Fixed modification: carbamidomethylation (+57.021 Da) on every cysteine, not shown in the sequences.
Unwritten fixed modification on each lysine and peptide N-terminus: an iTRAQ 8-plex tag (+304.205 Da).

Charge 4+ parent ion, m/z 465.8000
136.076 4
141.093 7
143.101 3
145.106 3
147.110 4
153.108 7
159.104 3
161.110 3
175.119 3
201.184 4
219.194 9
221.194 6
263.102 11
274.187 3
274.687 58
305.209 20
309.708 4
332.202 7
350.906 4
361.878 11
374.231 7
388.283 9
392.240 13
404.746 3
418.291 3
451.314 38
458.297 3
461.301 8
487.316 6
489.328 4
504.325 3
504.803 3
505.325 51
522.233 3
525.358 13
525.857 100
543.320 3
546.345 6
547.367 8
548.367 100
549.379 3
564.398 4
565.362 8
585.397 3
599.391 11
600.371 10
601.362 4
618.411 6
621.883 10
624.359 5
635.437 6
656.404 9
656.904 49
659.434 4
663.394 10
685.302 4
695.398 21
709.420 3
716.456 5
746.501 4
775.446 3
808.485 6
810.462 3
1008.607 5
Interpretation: SLLKFDPK
Conf.: high, 99%
Elemental formula: C66[13C]21H146N19[15N]3O21; Error: +3.2 ppm; Species: Phaeodactylum tricornutum
Identified fragments:
  263.102 internal FD
  274.687 y2(2+)
  305.209 whole tag
  332.202 y3(2+)
  392.240 b1
  451.314 y1
  487.316 b2-18
  505.325 b2
  525.857 b4(2+)
  548.367 y2
  599.391 b5(2+)
  618.411 b3
  621.883 y5(2+)
  656.904 b6(2+)
  663.394 y3
  695.398 internal KFD
  808.485 internal LKFD
  810.462 y4

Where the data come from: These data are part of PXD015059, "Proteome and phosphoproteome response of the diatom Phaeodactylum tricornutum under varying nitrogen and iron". The sample originates from Phaeodactylum tricornutum. The sample: material: cells. The digestion used trypsin. Data were collected on LTQ Orbitrap Velos.